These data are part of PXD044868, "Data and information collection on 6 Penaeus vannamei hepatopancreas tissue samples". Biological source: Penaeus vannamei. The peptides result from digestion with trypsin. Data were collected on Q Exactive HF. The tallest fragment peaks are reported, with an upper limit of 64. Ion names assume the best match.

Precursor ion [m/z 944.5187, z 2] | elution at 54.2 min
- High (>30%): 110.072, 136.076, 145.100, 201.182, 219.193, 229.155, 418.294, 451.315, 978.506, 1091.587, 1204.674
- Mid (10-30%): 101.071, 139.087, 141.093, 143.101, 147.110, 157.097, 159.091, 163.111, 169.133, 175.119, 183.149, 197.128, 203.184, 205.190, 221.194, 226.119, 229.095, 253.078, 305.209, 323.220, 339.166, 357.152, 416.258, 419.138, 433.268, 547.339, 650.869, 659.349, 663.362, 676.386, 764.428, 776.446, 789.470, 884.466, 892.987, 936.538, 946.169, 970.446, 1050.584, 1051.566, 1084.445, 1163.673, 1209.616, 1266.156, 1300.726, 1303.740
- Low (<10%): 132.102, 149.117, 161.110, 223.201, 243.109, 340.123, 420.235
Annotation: 101.071 imm. Q | 132.102 y1 | 229.155 y2 | 357.152 internal NNQ | 433.268 b1 | 663.362 b3 | 776.446 b4 | 978.506 b6 | 1091.587 b7 | 1204.674 b8 | 1303.740 b9
Best candidate: (itraq8)-QTELSDLLVNNQPL
Confidence: 0.99
Next best: -
Mods: an iTRAQ 8-plex tag on the N-terminus
Formula: C75[13C]7H138N21[15N]O28
Mass error: -1.5 ppm
Matched intensity: 25%
Backbone bonds with an ion: 9 of 13
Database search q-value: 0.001
From protein: BSD domain-containing protein 1 (C7M84_023506, A0A423U3M4)
Location: 137-150
Taxon: Penaeus vannamei
Observed mass: 1887.023 Da
Residues whose order the peaks leave open: T2-E3, S5-D6, N10-Q12